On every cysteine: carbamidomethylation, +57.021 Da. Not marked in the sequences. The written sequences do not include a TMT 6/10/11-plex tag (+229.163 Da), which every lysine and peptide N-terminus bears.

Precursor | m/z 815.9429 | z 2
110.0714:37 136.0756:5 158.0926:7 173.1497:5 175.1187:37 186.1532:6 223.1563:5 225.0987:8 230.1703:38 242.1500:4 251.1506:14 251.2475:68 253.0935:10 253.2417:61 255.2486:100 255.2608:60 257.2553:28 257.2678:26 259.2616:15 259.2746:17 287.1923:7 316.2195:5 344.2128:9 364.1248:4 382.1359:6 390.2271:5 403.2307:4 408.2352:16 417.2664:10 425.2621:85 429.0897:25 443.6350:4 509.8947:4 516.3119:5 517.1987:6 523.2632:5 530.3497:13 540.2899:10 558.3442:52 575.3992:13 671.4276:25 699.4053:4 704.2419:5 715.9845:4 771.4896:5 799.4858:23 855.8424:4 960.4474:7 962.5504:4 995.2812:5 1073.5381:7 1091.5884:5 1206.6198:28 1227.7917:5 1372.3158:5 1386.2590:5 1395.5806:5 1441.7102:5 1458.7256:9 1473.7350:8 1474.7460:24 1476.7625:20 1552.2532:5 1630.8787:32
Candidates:
- GGTLIQYEDHLR (confidence 0.99)
Modifications: only the fixed ones
Molecular formula: C69[13C]4H116N19[15N]O22
Calculated mass: 1629.8678 Da
Share of listed intensity explained: 44%
Backbone bonds with an ion: 9 of 11
Annotated peaks:
110.0714 37 immonium H
136.0756 5 immonium Y
158.0926 7 y1-NH3
173.1497 5 ?
175.1187 37 y1
186.1532 6 ?
223.1563 5 ?
225.0987 8 ?
230.1703 38 intact tag
242.1500 4 ?
251.1506 14 ?
251.2475 68 ?
253.0935 10 ?
253.2417 61 ?
255.2486 100 ?
255.2608 60 ?
257.2553 28 ?
257.2678 26 ?
259.2616 15 ?
259.2746 17 ?
287.1923 7 b1
316.2195 5 a2
344.2128 9 b2
364.1248 4 int. EDH-H2O
382.1359 6 int. EDH
390.2271 5 ?
403.2307 4 ?
408.2352 16 y3-NH3
417.2664 10 a3
425.2621 85 y3
429.0897 25 ?
443.6350 4 ?
509.8947 4 ?
516.3119 5 ?
517.1987 6 ?
523.2632 5 y4-NH3
530.3497 13 a4
540.2899 10 y4
558.3442 52 b4
575.3992 13 ?
671.4276 25 b5
699.4053 4 ?
704.2419 5 ?
715.9845 4 ?
771.4896 5 a6
799.4858 23 b6
855.8424 4 ?
960.4474 7 y7
962.5504 4 b7
995.2812 5 ?
1073.5381 7 y8
1091.5884 5 b8
1206.6198 28 b9
1227.7917 5 ?
1372.3158 5 ?
1386.2590 5 ?
1395.5806 5 ?
1441.7102 5 ?
1458.7256 9 ?
1473.7350 8 ?
1474.7460 24 ?
1476.7625 20 ?
1552.2532 5 ?
1630.8787 32 precursor

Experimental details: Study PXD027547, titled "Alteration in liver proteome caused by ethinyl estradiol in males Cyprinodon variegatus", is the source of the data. The material is from Cyprinodon variegatus. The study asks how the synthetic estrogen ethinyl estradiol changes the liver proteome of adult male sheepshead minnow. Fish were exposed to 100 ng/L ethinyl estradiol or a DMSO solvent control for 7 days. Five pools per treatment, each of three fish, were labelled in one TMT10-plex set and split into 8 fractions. Sample conditions: run type: fraction series; material: liver; sex: male; TMT mix: 5 ethinyl estradiol 100 ng/L pools and 5 solvent control (DMSO) pools; time: 7 days exposure. The peptides come from proteins digested with trypsin. What were the spectra measured on? LTQ Orbitrap Elite.